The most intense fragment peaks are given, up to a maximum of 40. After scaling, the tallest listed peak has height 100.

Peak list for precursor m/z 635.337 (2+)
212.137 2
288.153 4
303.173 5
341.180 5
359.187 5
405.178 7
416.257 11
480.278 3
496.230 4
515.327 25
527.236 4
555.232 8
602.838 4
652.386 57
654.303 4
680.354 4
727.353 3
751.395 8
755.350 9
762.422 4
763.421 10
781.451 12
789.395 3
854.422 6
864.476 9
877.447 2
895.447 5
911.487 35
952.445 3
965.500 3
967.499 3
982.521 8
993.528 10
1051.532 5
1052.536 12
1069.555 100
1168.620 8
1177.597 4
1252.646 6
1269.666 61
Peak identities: {"303.173": "y2", "416.257": "y3", "515.327": "y4", "652.386": "y5", "911.487": "y7", "982.521": "y8", "1069.555": "y9", "1168.620": "y10", "288.153": "b3", "359.187": "b4", "755.350": "b7", "854.422": "b8", "967.499": "b9", "763.421": "y6-17", "965.500": "y8-17", "1051.532": "y9-18", "1052.536": "y9-17", "341.180": "b4-18", "727.353": "a7", "1269.666": "precursor", "496.230": "int MQHV"}
Suggested sequence: TVSAMQHVLQR (very strong)
Theoretical neutral mass: 1268.6659 Da
Cleavages seen: 8 of 10
From protein: Pyridoxal kinase (Pdxk, Q8K183)
Position in protein: 259-269
Species: Mus musculus
Observed mass: 1268.659 Da

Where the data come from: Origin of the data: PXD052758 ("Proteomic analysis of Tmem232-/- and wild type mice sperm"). The biological source of the sample is Mus musculus. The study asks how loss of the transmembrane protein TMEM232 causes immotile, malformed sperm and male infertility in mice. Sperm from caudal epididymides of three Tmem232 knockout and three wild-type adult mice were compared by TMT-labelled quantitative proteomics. Proteins were digested with trypsin. Instrument of acquisition: timsTOF Pro. Fragment m/z values are singly charged equivalents where a charge could be assigned, and as recorded otherwise.